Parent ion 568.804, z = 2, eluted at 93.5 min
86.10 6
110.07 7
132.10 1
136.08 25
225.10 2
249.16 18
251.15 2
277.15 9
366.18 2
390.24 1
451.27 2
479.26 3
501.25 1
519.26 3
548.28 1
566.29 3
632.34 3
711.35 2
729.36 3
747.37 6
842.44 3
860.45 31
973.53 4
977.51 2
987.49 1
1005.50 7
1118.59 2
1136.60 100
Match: YLLDLHSYL [very high, 99%]
Modifications: none | Share of listed intensity explained: 96% | Bond coverage: 7 of 8 | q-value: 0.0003 | Source protein: E3 ubiquitin-protein ligase MARCHF6 (MARCHF6, O60337) | Location: 562-570 | Organism: Homo sapiens
Peak annotations:
132.10 → y1+ +L
519.26 → y4+ +HSY
632.34 → y5+ +L
747.37 → y6+ +D
860.45 → y7+ +L
973.53 → y8+ +L
277.15 → b2+ +YL
390.24 → b3+ +L
842.44 → b7+
1005.50 → b8+ +Y
501.25 → y4-H2O+
729.36 → y6-H2O+
987.49 → b8-H2O+
249.16 → a2+
977.51 → a8+
1136.60 → p+
225.10 → HS internal
251.15 → LH internal
366.18 → DLH internal
479.26 → LDLH internal
86.10 → immonium L/I
110.07 → immonium H
136.08 → immonium Y

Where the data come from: The analysed material came from Homo sapiens. Experimental condition: run type: fraction series; strain: SK-N-MC expressing HLA-A*02:01; material: cells; health: Ewing sarcoma; treatment: untreated; extract: HLA class I peptides (bb7.2 immunoprecipitation); fraction: 7. No protease digestion was performed before the peptides were measured. Acquired on Orbitrap Fusion.